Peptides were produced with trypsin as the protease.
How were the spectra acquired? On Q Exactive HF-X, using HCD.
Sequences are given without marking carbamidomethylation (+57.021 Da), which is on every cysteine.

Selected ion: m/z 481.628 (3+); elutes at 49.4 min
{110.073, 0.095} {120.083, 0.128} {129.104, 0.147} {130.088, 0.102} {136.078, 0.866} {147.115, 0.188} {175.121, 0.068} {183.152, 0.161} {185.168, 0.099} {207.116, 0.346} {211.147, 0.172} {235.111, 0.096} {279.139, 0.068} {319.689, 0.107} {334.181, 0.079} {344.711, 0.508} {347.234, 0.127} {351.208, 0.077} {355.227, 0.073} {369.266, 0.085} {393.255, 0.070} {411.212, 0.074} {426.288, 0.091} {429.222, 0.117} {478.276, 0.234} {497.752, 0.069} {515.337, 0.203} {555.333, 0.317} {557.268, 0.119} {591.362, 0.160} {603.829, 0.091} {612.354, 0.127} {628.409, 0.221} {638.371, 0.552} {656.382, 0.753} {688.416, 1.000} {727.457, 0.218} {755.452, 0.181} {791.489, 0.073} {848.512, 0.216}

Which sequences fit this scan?
RVLGETVPLMSLK
Confidence: 90%
Next best: -

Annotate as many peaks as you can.
120.083 is b2-NH3++, 129.104 is y1-H2O+, 130.088 is y1-NH3+, 147.115 is y1+, 183.152 is int. PL-CO, 211.147 is int. PL, 319.689 is b6-H2O++, 344.711 is y6++, 347.234 is y3+, 369.266 is b3+, 426.288 is b4+, 429.222 is int. PLMS, 478.276 is y4+, 555.333 is b5+, 591.362 is y5+, 638.371 is b6-H2O+, 656.382 is b6+, 688.416 is y6+, 727.457 is a7+, 755.452 is b7+
Likely interfering peptide: LGYLQIVR (2+, m/z 481.30): 175.121 is y1+, 334.181 is b3+, 515.337 is y4+, 791.489 is y6+, 848.512 is y7+